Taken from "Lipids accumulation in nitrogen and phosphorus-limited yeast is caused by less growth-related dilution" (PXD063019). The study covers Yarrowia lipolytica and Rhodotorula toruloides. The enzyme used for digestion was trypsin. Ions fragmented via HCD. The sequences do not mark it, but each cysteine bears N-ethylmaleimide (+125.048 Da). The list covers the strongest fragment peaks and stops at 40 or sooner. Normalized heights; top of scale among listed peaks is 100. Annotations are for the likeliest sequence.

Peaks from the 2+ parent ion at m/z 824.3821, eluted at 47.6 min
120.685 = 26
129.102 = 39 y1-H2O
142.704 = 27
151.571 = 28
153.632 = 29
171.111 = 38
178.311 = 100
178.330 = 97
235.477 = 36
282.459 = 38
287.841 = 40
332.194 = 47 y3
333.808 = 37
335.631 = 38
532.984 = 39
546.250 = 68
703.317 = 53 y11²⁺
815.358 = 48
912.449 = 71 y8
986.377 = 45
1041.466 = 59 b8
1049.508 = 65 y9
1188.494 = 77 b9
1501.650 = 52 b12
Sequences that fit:
1) LEQCHSFAFQNAK (0.99)
Molecular formula: C73H106N20O22S
Calculated monoisotopic mass: 1646.7511 Da
Precursor error: -0.9 ppm
Cleavages seen: 7 of 12
Neutral mass: 1646.750 Da
Stretches of unproven order: L1-E2, Q3-C4, S6-A8, N11-A12